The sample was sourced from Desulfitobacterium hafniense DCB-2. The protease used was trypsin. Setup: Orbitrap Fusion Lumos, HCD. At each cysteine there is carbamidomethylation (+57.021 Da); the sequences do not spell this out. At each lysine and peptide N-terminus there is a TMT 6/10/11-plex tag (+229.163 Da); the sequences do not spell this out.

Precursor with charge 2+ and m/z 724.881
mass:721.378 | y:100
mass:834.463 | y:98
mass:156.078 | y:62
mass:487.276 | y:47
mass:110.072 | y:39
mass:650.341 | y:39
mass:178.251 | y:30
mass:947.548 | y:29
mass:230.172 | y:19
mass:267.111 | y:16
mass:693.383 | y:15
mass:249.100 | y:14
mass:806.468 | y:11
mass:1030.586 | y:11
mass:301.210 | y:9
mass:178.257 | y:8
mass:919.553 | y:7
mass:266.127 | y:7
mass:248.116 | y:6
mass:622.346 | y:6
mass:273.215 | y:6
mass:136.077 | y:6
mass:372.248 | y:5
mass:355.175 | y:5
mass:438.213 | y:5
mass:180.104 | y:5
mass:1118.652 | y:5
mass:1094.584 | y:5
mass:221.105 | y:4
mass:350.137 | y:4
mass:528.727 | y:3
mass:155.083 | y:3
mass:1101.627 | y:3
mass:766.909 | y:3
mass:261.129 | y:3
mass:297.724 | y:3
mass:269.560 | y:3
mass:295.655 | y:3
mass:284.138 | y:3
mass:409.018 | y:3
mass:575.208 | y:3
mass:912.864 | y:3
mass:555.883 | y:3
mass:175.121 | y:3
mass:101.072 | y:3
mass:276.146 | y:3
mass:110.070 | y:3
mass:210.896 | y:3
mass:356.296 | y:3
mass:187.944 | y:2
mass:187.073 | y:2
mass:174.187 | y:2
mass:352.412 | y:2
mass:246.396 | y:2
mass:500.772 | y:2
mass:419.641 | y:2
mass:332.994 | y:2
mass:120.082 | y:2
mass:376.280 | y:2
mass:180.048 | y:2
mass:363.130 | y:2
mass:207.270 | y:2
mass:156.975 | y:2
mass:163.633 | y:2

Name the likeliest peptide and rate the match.
AADYALIM[Oxidation]AQH (confidence 99%)

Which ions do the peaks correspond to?
101.072,imm. Q
110.072,imm. H
136.077,imm. Y
156.078,y1
187.073,int(AD)
230.172,cleaved tag
261.129,int(IM[Oxidation])
266.127,y2-H2O
267.111,y2-NH3
273.215,a1
284.138,y2
301.210,b1
350.137,int(ADY)
355.175,y3
372.248,b2
438.213,y4-CH4SO
487.276,b3
622.346,a4
650.341,b4
693.383,a5
721.378,b5
806.468,a6
834.463,b6
919.553,a7
947.548,b7
1030.586,b8-CH4SO
1094.584,b8
1101.627,b9-CH4SO